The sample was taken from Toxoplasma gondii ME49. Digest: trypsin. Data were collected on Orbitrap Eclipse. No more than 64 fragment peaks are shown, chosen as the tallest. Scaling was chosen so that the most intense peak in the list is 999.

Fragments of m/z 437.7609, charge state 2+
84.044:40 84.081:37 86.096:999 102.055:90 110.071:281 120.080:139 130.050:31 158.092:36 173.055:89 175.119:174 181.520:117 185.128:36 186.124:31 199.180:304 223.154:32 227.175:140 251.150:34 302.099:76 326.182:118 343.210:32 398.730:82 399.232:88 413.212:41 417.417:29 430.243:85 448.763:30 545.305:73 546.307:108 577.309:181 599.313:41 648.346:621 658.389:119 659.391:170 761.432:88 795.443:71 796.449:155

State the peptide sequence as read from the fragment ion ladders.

The neutral mass of the precursor (m/z 437.7609, 2+) is 873.507 Da.

In the y series, reading runs from the C-terminus and begins at water plus a proton (19.018):
y1 175.119: +156.101 = R
y3 343.210: +168.091 = a gap that may be A + P (this step gives no order)
y4 430.243: +87.033 = S
y5 577.309: +147.066 = F
y6 648.346: +71.037 = A
y7 761.432: +113.086 = L/I
Taking the last y ion from MH+ leaves 113.08 = L/I

Putting the steps together: LLAFS<168.091>R. This is not a full sequence. L = Leu or Ile.

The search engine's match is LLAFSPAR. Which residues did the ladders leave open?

PA weighs 168.090, for the gap of 168.091.
Peptide mass: 873.507 Da (calculated).

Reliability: 0.99
Peak assignments: 86.10: L/I immonium | 120.08: F immonium | 158.09: y1-NH3 | 175.12: y1 | 185.13: internal LA | 199.18: a2 | 227.18: b2 | 326.18: y3-NH3 | 343.21: y3 | 413.21: y4-NH3 | 430.24: y4 | 577.31: y5 | 648.35: y6 | 761.43: y7